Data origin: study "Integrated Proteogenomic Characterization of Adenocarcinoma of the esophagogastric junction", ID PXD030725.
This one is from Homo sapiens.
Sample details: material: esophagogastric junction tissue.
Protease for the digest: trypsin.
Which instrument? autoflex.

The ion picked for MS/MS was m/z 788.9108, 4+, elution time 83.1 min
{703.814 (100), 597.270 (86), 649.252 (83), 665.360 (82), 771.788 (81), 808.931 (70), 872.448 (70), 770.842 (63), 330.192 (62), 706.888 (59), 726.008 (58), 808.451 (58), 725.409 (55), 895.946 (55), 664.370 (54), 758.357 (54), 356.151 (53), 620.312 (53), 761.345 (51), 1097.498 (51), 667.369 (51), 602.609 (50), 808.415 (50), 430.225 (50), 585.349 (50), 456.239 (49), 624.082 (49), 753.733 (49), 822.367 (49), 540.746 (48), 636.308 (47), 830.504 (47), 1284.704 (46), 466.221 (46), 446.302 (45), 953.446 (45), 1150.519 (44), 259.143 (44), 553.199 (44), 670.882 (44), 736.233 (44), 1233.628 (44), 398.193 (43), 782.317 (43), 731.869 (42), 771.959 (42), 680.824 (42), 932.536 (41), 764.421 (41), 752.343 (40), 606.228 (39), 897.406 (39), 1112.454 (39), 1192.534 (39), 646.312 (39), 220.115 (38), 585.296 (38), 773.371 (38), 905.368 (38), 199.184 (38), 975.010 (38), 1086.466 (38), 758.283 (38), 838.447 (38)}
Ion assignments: 446.302 = y4; 1192.534 = b10; 646.312 = b11(2+); 703.814 = b12(2+); 752.343 = b13(2+); 822.367 = b15-H2O(2+); 1097.498 = b20-NH3(2+)
Proposed peptide: MSHHVWTAQNVDPASFLSTTLGNVLVTVK - 0.60